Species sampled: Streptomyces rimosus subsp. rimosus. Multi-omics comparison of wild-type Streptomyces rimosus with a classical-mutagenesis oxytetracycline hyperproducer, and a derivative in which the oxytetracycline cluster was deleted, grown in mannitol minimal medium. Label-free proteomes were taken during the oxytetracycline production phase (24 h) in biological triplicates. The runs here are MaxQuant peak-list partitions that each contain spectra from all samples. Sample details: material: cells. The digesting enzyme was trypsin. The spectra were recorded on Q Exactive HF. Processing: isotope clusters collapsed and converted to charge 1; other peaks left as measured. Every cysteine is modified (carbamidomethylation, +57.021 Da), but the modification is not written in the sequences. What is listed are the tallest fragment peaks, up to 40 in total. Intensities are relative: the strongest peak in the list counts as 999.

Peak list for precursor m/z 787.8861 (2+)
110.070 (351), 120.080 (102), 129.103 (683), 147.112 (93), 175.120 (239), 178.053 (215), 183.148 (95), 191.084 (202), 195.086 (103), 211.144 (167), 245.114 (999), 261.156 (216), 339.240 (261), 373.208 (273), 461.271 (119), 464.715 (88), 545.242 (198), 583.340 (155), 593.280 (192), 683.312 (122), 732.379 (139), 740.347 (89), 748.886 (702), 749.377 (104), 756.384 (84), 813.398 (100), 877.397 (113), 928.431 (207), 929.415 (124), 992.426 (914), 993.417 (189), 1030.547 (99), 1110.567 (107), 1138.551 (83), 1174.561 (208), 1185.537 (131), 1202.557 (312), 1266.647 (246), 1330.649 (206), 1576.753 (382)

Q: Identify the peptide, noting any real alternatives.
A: HGLM[Oxidation]DIGHDPLKPE
How sure: confident

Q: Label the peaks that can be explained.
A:
m/z 110.070: imm. H
m/z 183.148: int(PL-28)
m/z 195.086: b2
m/z 211.144: int(PL)
m/z 245.114: y2
m/z 339.240: int(PLK)
m/z 373.208: y3
m/z 545.242: b10^2
m/z 583.340: y5
m/z 683.312: b6
m/z 740.347: b7
m/z 813.398: b8-64
m/z 877.397: b8
m/z 928.431: b9-64
m/z 992.426: b9
m/z 1174.561: a11
m/z 1202.557: b11
m/z 1330.649: b12

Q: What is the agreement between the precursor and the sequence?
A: Calc. m/z 787.8852, error +1.1 ppm.